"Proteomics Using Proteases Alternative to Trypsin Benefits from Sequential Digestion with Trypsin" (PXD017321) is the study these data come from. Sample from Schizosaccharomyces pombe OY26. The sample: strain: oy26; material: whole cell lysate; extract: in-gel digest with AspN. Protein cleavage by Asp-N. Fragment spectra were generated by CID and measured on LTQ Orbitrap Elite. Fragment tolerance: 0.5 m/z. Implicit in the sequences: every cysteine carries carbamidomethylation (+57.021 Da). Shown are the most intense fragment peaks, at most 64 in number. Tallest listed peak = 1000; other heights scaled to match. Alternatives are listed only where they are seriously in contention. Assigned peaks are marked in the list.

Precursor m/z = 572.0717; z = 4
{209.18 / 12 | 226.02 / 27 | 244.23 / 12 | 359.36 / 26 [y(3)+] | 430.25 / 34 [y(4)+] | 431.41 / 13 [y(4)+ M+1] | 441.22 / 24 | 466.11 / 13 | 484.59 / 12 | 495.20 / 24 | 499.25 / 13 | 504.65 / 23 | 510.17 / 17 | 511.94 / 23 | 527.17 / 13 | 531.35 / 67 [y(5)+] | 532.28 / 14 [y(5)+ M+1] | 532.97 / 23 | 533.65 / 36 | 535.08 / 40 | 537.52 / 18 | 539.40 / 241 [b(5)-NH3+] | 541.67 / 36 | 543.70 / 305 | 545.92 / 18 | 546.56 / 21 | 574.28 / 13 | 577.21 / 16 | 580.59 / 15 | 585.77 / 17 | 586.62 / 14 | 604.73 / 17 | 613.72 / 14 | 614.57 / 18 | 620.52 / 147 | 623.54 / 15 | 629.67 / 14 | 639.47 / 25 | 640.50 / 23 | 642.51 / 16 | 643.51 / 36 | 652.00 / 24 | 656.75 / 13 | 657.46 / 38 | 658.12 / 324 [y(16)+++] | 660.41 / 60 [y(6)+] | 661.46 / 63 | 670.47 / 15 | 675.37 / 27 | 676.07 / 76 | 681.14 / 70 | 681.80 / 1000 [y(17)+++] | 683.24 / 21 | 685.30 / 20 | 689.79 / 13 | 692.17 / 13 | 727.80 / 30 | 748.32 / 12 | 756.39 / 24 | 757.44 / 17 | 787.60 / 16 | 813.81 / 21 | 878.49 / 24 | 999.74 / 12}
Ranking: {"DKAIKRWNIRNMVETAAIR": 0.99}
Theoretical neutral mass: 2284.2586 Da
Bonds covered: 6 of 18
Species: Schizosaccharomyces pombe
Stretches of unproven order: D1-K2, I4-V13, A17-R19